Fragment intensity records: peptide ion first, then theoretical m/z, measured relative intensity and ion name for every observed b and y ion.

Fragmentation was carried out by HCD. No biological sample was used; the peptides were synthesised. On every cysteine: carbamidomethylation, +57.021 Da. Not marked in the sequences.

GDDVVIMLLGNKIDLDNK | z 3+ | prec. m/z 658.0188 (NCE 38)
- (147.113 245) [y1]
- (173.056 420) [b2]
- (261.156 347) [y2]
- (288.083 999) [b3]
- (376.183 101) [y3]
- (387.151 227) [b4]
- (486.219 73) [b5]
- (489.267 122) [y4]
- (508.772 53) [y9++]
- (565.314 96) [y10++]
- (604.294 202) [y5]
- (621.856 60) [y11++]
- (687.376 108) [y12++]
- (717.378 127) [y6]
- (743.919 75) [y13++]
- (845.473 77) [y7]
- (959.516 82) [y8]
- (1016.537 415) [y9]
- (1129.621 247) [y10]
- (1242.705 121) [y11]
- (1373.746 99) [y12]

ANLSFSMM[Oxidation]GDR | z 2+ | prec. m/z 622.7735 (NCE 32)
- (175.119 125) [y1]
- (186.087 999) [b2]
- (290.146 20) [y2]
- (299.171 218) [b3]
- (347.167 90) [y3]
- (386.203 84) [b4]
- (430.175 47) [y7++]
- (494.203 111) [y4]
- (530.234 26) [y9++]
- (587.255 11) [y10++]
- (625.243 154) [y5]
- (712.275 498) [y6]
- (859.344 543) [y7]
- (946.376 799) [y8]
- (1059.460 197) [y9]

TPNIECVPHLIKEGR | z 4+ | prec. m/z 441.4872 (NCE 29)
- (175.119 39) [y1]
- (181.095 18) [y3++]
- (199.108 71) [b2]
- (232.140 102) [y2]
- (313.151 40) [b3]
- (317.191 86) [y8+++]
- (350.214 7) [y9+++]
- (358.227 27) [y6++]
- (361.183 112) [y3]
- (403.557 70) [y10+++]
- (426.235 96) [b4]
- (426.756 223) [y7++]
- (446.571 8) [y11+++]
- (468.255 8) [b12+++]
- (475.283 999) [y8++]
- (484.266 19) [y12+++]
- (489.278 90) [y4]
- (511.269 10) [b13+++]
- (522.280 10) [y13+++]
- (524.748 24) [b9++]
- (524.817 55) [y9++]
- (554.631 63) [y14+++]
- (555.277 139) [b5]
- (581.290 19) [b10++]
- (602.362 145) [y5]
- (604.832 199) [y10++]
- (637.832 7) [b11++]
- (669.353 165) [y11++]
- (715.308 91) [b6]
- (715.446 211) [y6]
- (725.895 29) [y12++]
- (782.917 17) [y13++]
- (852.505 28) [y7]
- (949.558 75) [y8]